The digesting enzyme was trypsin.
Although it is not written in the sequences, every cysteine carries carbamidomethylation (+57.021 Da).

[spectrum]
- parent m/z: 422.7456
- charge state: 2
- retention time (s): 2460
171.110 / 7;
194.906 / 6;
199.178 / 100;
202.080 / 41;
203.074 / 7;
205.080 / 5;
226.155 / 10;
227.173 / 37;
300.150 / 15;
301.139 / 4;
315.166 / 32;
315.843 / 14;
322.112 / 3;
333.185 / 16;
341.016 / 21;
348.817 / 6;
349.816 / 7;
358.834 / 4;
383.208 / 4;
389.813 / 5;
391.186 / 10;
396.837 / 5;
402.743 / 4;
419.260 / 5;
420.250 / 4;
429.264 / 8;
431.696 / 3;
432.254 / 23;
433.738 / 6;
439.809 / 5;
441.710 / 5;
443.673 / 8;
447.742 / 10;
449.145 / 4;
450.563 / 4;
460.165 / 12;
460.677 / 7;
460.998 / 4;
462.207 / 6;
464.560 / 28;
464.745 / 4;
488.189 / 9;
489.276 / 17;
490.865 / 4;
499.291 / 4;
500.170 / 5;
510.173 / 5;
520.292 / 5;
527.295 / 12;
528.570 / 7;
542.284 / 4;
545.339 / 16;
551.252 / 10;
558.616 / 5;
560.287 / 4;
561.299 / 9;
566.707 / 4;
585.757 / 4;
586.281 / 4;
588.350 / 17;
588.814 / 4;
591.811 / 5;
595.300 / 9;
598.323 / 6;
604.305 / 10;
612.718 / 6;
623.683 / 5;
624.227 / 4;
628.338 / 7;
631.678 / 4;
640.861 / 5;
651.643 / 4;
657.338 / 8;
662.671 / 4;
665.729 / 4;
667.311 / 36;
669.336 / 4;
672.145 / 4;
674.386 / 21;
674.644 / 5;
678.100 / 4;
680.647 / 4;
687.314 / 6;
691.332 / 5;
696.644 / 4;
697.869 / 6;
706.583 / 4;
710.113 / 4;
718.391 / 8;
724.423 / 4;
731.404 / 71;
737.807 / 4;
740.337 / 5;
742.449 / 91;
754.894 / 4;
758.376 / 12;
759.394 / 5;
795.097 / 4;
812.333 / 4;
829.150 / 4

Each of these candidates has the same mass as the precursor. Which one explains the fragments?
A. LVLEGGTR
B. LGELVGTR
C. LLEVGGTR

The answer is B. Totals of matched b and y ions: 2 for A, 7 for B and 4 for C.

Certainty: high
Peaks accounted for:
- 171.11: b2
- 300.15: b3
- 333.19: y3
- 432.25: y4
- 545.34: y5
- 674.39: y6
- 731.40: y7